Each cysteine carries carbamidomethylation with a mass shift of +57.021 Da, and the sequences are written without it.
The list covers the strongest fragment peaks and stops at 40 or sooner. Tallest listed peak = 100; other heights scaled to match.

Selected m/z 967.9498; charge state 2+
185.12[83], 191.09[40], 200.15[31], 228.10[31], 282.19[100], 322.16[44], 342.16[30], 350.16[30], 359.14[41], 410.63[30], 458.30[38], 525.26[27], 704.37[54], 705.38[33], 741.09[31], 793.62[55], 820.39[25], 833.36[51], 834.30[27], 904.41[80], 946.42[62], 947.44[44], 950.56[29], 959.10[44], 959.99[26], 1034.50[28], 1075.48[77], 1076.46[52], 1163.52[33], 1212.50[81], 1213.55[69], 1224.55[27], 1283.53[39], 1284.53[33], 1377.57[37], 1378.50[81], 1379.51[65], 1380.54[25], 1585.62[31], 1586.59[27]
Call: YWSTNAHEIEGTVFDR(+10) (near certain)
Modifications: a heavy SILAC label on R16
Elemental formula: C80[13C]6H121N19[15N]4O28
Calculated mass: 1933.8834 Da
Mass error: +0.8 ppm
Species: Homo sapiens
Neutral mass: 1933.885 Da
Order not fixed by the main ion series: Y1-W2, S3-N5, G11-D15
Interpreted peaks:
- y1, 185.12
- y10, 1212.50
- y9, 1075.48
- y10 iso1, 1213.55
- y8, 946.42
- y14^2+, 793.62
- y6, 704.37
- y9 iso1, 1076.46
- y7, 833.36
- y8 iso1, 947.44
- a2, 322.16
- precursor-18^2+, 959.10
- y11, 1283.53
- y11 iso1, 1284.53
- y14, 1585.62
- b2, 350.16
- y14 iso1, 1586.59
- y7 iso1, 834.30

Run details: The sample under study is from Homo sapiens. Acquisition was done on Orbitrap Fusion. Fragments were measured at unit resolution, so match them within 0.5 m/z.